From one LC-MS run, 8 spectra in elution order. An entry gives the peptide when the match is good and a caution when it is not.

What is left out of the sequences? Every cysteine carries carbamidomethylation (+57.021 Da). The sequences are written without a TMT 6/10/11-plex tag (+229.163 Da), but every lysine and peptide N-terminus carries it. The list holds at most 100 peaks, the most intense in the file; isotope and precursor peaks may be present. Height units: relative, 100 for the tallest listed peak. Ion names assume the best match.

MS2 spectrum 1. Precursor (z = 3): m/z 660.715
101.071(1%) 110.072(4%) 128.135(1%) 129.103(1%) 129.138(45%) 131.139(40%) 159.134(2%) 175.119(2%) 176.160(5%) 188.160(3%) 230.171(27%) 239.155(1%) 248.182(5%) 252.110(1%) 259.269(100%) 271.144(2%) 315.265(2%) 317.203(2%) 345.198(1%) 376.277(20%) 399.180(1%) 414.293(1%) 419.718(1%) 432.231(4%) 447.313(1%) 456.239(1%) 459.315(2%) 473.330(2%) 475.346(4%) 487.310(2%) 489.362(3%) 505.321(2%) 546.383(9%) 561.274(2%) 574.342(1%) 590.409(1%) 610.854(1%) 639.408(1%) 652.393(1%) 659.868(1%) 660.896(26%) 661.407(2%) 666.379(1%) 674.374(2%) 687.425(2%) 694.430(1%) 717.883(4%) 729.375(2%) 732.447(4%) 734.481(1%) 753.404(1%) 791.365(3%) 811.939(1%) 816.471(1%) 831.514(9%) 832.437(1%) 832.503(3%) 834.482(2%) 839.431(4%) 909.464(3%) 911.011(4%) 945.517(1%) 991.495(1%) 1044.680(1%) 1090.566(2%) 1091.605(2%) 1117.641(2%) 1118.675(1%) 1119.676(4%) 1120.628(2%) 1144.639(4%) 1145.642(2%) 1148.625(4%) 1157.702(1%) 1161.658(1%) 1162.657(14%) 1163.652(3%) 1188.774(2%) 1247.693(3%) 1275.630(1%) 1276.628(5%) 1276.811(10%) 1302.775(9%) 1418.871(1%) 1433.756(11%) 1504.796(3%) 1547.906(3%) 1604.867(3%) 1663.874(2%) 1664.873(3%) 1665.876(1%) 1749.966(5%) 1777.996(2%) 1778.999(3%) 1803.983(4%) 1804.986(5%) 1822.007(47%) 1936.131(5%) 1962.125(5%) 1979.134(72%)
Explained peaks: reporter ion 128.135; reporter ion 129.138; reporter ion 131.139; cleaved tag 230.171; b1 317.203; y1 376.277; b2 432.231; y2 475.346; y3 546.383; b3 561.274; y5 732.447; b5 791.365; y6 831.514; a6 1120.628; b6 1148.625; y7 1188.774; b7 1247.693; y9 1418.871; b9 1433.756; b10 1504.796; y10 1547.906; p 1979.134
Assignment: SDETEKVADAVK selected as M+1
Reliability: near certain, 99%
Elemental formula: C77[13C]12H150N17[15N]3O29

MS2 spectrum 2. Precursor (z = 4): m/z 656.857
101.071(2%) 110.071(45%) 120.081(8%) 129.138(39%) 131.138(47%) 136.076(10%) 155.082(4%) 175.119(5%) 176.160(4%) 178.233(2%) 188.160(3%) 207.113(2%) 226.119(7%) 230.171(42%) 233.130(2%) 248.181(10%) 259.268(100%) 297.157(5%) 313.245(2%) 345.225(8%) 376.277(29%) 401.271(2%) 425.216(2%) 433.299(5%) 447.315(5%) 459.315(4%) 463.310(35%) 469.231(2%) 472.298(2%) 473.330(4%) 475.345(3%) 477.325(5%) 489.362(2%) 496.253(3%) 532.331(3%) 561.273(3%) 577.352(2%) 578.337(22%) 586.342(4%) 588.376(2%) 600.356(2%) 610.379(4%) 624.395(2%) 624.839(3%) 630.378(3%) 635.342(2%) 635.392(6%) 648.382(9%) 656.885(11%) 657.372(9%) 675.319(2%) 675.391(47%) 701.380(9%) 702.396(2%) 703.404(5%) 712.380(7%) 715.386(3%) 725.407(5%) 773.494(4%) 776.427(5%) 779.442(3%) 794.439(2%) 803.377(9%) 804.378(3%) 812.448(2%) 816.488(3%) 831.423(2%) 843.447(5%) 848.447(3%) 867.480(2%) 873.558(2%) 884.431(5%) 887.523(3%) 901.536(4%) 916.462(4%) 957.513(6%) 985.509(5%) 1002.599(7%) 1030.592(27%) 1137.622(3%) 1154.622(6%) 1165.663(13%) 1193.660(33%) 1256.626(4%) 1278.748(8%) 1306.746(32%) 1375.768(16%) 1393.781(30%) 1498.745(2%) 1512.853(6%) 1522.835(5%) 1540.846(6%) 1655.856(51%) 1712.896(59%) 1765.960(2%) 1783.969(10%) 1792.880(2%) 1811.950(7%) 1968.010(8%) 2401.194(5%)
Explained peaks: immonium Q 101.071; immonium H 110.071; immonium F 120.081; reporter ion 129.138; reporter ion 131.138; immonium Y 136.076; cleaved tag 230.171; y1 376.277; y2 463.310; y3 578.337; y4 675.391; b3 773.494; y5-H2O 794.439; y5 812.448; a5 1002.599; b5 1030.592; a6 1165.663; b6 1193.660; a7 1278.748; b7 1306.746; b8-H2O 1375.768; b8 1393.781; a9 1512.853; b9-H2O 1522.835; b9 1540.846; b11 1712.896; a12 1783.969; b12 1811.950
Assignment: GKEQEYLSFDGVHPN[+0.9840]SK selected as M+1
Reliability: very likely, 90%
Elemental formula: C109[13C]12H186N25[15N]3O36

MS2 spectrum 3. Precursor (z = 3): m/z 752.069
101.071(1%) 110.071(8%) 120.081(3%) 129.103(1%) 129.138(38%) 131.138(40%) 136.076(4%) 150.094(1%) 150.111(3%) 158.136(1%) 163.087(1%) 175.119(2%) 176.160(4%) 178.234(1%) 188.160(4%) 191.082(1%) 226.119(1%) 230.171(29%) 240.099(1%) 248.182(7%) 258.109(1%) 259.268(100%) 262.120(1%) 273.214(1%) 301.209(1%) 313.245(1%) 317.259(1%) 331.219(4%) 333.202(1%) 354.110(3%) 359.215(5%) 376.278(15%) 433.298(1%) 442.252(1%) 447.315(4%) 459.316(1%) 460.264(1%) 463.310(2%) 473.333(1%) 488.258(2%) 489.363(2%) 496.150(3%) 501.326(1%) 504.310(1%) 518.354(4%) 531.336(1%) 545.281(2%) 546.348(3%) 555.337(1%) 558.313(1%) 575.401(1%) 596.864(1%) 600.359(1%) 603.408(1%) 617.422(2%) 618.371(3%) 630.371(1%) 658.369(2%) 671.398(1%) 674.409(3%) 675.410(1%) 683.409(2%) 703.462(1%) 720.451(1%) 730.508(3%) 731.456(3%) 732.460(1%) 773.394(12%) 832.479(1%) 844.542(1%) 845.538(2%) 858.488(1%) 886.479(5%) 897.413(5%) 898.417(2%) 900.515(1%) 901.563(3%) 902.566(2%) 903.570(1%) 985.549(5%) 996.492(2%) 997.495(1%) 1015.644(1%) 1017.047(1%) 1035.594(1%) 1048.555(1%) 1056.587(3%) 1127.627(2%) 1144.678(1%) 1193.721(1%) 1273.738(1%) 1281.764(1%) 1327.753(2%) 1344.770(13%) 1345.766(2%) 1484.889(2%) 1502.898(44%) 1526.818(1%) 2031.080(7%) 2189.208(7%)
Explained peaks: immonium Q 101.071; immonium H 110.071; reporter ion 129.138; reporter ion 131.138; y1 175.119; cleaved tag 230.171; b1 331.219; b3 531.336; b4-H2O 600.359; b4 618.371; a5 703.462; b5 731.456; b5 M+1 732.460; b6 844.542; b6 M+1 845.538; y7 897.413; y7 M+1 898.417; b7 901.563; b7 M+1 902.566; b7 M+2 903.570
Assignment: TLSSIIGVQQ[+0.9840]VPEEETHR selected as M+1
Reliability: long shot, 35%
Not ruled out: TLSSIIGVQ[+0.9840]QVPEEETHR selected as M+1 - long shot, 35%; TLSSIIGVQQVPEEETHR selected as M+2 - long shot, 10%; something else - long shot, 20%
The 1 Da shift has two readings: isotope or deamidation.

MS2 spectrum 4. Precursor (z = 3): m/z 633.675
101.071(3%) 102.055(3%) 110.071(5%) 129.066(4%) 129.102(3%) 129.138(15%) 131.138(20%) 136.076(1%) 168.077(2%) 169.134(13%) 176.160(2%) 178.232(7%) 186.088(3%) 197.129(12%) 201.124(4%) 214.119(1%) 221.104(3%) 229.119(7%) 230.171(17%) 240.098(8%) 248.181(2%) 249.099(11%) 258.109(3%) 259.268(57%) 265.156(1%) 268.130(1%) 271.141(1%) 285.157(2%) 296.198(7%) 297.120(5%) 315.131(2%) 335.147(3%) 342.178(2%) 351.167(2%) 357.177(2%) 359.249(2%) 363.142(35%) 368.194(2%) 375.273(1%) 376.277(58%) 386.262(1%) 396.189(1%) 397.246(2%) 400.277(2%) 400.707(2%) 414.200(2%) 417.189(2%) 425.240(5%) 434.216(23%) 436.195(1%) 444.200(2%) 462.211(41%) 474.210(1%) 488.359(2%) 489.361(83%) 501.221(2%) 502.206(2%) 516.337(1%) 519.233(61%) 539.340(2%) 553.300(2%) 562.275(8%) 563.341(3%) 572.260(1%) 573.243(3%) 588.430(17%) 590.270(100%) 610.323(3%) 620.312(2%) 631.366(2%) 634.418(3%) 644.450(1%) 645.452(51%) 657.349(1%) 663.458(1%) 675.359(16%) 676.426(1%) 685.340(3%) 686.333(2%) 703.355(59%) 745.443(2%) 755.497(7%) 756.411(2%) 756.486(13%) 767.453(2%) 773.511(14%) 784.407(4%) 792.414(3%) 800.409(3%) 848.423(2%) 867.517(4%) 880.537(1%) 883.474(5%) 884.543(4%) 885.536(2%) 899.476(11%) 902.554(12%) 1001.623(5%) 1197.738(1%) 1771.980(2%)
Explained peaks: no ion series assigned
Assignment: no reliable match

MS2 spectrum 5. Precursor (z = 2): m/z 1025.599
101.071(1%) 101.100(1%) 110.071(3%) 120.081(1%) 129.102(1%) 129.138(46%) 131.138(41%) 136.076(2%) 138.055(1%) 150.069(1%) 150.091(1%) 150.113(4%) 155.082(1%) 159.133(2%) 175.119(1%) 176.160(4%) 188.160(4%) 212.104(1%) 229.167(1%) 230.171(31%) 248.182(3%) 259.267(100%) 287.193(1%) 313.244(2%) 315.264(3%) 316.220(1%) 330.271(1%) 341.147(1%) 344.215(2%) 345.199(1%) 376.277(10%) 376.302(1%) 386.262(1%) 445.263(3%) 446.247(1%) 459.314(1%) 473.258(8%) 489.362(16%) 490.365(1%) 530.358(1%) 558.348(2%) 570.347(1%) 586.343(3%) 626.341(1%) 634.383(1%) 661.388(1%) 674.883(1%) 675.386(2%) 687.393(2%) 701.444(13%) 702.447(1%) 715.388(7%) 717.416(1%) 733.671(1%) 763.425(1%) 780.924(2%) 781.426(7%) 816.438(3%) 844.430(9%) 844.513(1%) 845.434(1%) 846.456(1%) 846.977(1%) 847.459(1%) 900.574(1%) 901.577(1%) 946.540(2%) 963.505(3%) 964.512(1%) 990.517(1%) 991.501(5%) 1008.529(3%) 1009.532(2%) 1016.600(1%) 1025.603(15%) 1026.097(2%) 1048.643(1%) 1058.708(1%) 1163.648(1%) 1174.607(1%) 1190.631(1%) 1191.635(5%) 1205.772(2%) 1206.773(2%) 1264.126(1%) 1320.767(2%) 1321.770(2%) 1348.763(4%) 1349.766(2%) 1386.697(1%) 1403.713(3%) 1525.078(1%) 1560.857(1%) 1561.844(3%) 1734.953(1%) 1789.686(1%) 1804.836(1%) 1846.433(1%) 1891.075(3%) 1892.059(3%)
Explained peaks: immonium F 120.081; reporter ion 129.138; reporter ion 131.138; cleaved tag 230.171; b1 287.193; a2 316.220; b2 344.215; y1 376.277; a3 445.263; b3 473.258; y2 489.362; y2 M+1 490.365; a4 558.348; KPD internal 570.347; b4 586.343; EFK internal 634.383; b8 2+ 674.883; b8 2+ M+1 675.386; a5 687.393; y4 701.444; y4 M+1 702.447; b5 715.388; FKPD internal 717.416; EEFK internal 763.425; b10 2+ 780.924; b10 2+ M+1 781.426; a6 816.438; b6 844.430; b6 M+1 845.434; a7 963.505; a7 M+1 964.512; b7 991.501; y5 1058.708; y6 1205.772; y6 M+1 1206.773; a8 1320.767; a8 M+1 1321.770; b8 1348.763; b8 M+1 1349.766
Assignment: GGELEEFKPDIK selected as M+1
Reliability: near certain, 99%
Elemental formula: C85[13C]12H156N17[15N]3O27

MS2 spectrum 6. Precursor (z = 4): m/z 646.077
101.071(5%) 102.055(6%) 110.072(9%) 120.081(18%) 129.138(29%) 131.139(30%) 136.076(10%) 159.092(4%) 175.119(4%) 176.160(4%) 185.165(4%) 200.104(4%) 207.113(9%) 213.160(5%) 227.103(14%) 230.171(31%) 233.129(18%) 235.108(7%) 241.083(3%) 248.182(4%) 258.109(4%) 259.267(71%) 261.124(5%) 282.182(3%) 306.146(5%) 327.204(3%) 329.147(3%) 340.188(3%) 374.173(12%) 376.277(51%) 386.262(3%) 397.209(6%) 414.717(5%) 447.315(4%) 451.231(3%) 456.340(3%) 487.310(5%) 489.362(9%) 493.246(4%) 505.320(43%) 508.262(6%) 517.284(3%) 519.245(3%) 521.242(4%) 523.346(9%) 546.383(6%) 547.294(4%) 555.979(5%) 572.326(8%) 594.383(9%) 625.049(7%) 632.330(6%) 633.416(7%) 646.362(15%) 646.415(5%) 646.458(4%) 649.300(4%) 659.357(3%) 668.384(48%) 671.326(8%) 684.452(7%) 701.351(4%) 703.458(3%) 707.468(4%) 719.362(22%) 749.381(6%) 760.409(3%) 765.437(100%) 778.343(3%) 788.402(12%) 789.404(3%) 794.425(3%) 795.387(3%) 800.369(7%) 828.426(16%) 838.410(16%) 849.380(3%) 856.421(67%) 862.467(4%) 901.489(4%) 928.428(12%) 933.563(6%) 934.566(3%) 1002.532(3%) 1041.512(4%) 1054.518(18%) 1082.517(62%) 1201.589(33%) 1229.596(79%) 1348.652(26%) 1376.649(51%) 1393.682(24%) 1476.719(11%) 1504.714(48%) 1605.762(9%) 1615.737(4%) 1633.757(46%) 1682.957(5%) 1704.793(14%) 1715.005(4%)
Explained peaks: immonium Q 101.071; immonium E 102.055; immonium F 120.081; reporter ion 129.138; reporter ion 131.139; immonium Y 136.076; cleaved tag 230.171; y1 376.277; y2 489.362; b2 508.262; y3 546.383; y4 633.416; b3 671.326; b4 800.369; b5 928.428; b6 1041.512
Assignment: YDYEQLVFCQDEQSGLK selected as M+1
Reliability: very likely, 90%
Elemental formula: C109[13C]8H176N24[15N]2O37S

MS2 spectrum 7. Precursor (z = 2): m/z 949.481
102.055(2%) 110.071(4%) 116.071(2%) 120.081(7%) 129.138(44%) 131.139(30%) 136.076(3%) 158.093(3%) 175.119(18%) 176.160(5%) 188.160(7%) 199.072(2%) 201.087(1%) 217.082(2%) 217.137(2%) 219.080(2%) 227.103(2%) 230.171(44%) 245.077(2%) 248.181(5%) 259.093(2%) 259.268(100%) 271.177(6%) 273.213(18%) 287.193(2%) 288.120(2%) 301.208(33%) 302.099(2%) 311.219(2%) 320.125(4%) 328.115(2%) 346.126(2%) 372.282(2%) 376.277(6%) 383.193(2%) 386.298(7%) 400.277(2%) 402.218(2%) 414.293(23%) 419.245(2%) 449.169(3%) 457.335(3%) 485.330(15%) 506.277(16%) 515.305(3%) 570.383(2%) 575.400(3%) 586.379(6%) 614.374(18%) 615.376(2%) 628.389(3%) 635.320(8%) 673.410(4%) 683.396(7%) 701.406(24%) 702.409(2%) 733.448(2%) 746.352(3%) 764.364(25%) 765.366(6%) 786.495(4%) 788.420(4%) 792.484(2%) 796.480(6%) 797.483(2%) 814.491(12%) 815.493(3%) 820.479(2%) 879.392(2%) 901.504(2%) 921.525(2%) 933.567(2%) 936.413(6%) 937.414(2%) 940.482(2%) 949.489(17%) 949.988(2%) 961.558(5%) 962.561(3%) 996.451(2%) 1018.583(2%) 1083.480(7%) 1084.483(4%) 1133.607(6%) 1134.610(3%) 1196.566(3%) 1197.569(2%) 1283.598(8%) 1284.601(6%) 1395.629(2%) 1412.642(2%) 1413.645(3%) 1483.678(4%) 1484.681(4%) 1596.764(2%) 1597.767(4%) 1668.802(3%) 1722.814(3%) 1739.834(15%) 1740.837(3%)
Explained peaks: immonium E 102.055; immonium F 120.081; reporter ion 129.138; reporter ion 131.139; y1-NH3 158.093; y1 175.119; ES-H2O internal 199.072; AE internal 201.087; ES internal 217.082; SM internal 219.080; cleaved tag 230.171; DE internal 245.077; EE internal 259.093; y2-NH3 271.177; a1 273.213; AES internal 288.120; b1 301.208; GDE internal 302.099; FGD internal 320.125; EES-H2O internal 328.115; EES internal 346.126; a2 386.298; y3-NH3 402.218; b2 414.293; y3 419.245; FGDE internal 449.169; a3 457.335; b3 485.330; y4 506.277; a4 586.379; b4 614.374; b4 M+1 615.376; y5 635.320; a5 673.410; b5-H2O 683.396; b5 701.406; b5 M+1 702.409; y6-H2O 746.352; y6 764.364; y6 M+1 765.366; a6 786.495; b6-H2O 796.480; b6-H2O M+1 797.483; b6 814.491; b6 M+1 815.493; y7 879.392; a7 933.567; y8 936.413; y8 M+1 937.414; b7 961.558; b7 M+1 962.561; b8 1018.583; y9 1083.480; y9 M+1 1084.483; b9 1133.607; b9 M+1 1134.610; y10 1196.566; y10 M+1 1197.569; y11 1283.598; y11 M+1 1284.601; y12 1412.642; y12 M+1 1413.645; y13 1483.678; y13 M+1 1484.681; y14 1596.764; y14 M+1 1597.767
Assignment: ALAESIFGDEESMIR selected as M+1
Reliability: near certain, 99%
Elemental formula: C79[13C]4H134N19[15N]O28S

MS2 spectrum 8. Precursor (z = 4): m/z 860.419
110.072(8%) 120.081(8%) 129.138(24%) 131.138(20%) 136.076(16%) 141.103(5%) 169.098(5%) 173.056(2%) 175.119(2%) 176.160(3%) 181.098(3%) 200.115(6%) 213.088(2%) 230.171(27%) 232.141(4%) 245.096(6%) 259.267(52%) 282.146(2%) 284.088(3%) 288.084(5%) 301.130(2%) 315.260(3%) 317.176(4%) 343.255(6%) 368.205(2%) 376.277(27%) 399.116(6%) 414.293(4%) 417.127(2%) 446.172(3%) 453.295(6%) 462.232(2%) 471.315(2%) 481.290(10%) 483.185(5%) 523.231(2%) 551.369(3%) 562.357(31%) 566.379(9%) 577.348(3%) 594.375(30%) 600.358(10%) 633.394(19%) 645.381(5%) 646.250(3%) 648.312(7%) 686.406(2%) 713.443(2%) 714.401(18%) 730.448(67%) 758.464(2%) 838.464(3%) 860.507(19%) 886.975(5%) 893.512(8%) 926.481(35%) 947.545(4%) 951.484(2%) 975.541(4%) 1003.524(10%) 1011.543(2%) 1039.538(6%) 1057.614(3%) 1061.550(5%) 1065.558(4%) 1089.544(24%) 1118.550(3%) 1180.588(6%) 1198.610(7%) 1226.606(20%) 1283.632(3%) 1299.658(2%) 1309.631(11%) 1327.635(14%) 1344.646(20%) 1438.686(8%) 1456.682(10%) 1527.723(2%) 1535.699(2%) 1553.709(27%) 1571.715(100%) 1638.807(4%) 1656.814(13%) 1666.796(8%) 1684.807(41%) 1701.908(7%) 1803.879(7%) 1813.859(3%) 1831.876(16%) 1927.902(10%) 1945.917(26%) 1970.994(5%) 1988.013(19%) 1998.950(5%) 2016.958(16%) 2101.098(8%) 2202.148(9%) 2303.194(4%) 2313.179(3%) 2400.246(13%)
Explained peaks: immonium H 110.072; immonium F 120.081; reporter ion 129.138; reporter ion 131.138; immonium Y 136.076; PA-CO internal 141.103; PA internal 169.098; N[+0.9840]G internal 173.056; PD internal 213.088; cleaved tag 230.171; N[+0.9840]GD internal 288.084; YH internal 301.130; a1 315.260; b1 343.255; y1 376.277; b2 414.293; EN[+0.9840]GD internal 417.127; b3 471.315; HTED internal 483.185; y2 562.357; b4 600.358; y3 633.394; a5 686.406; b5 714.401; y4 730.448; y5 893.512; b7 926.481; a8 1061.550; y7 1065.558; b8 1089.544; y8 1180.588; a9 1198.610; b9 1226.606; y9 1309.631; b11-H2O 1438.686; b12-H2O 1553.709; b12 1571.715; a13 1656.814; b13-H2O 1666.796; b13 1684.807; a14 1803.879; b14-H2O 1813.859; b14 1831.876; b15-H2O 1927.902; b15 1945.917; b16-H2O 1998.950; b16 2016.958
Assignment: IAGENPDYHTEDLFNAIEN[+0.9840]GDYPAWK
Reliability: very likely, 90%
Elemental formula: C150[13C]8H226N34[15N]2O50

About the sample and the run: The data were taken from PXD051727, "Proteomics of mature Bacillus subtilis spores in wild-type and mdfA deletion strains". The sample is from Bacillus subtilis PY79. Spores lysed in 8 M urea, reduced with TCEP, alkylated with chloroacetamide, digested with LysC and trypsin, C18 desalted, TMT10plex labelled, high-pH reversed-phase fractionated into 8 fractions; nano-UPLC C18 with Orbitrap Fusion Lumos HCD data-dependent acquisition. Recorded for this sample: strain: PY79; material: mature spores; extract: high pH reversed-phase peptide fraction; fraction: 3. The protease used was trypsin.